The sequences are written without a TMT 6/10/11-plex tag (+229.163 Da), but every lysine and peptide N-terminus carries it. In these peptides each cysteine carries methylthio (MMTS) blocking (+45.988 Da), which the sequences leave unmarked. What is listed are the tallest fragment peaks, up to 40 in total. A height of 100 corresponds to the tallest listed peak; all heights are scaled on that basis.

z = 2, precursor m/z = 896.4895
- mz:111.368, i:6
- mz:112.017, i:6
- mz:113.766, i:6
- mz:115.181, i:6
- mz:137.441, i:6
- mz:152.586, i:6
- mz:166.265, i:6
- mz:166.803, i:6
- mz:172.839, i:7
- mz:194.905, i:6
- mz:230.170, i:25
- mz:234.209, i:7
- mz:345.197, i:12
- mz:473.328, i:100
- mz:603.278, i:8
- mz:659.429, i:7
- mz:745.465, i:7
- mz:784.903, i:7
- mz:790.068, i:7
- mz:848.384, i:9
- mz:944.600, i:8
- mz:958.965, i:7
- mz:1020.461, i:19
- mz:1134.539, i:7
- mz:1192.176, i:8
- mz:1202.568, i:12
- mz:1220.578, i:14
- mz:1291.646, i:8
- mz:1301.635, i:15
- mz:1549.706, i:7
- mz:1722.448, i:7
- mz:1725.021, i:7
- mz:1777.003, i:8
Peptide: DEEGSTTALSVPK [0.99]
Chemical formula: C71[13C]8H132N16[15N]2O28
Calculated monoisotopic mass: 1790.9668 Da
Matched intensity: 61%
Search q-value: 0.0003
From protein: A-kinase anchoring protein 12 (AKAP12, A0A5F9D6Z9)
Location: 1619-1631
Protein's organism: Oryctolagus cuniculus
Precursor neutral mass: 1790.964 Da
Order taken from the database: G4-T6, T7-A8, P12-K13
What each peak is:
| m/z | ion |
|---|---|
| 473.328 | y2 |
| 659.429 | y4 |
| 944.600 | y7 |
| 345.197 | b1 |
| 603.278 | b3 |
| 848.384 | b6 |
| 1020.461 | b8 |
| 1220.578 | b10 |
| 1202.568 | b10-H2O |
| 1301.635 | b11-H2O |
| 230.170 | tag ion |

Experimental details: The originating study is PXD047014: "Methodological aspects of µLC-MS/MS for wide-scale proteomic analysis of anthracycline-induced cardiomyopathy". Taxon: Oryctolagus cuniculus. Recorded for this sample: strain: New Zealand White; material: left ventricular myocardium; tmt channels: daunorubicin-treated and saline control, 3 animals each. Protease used: trypsin. Instrument used: Q Exactive. Fragmentation used: HCD.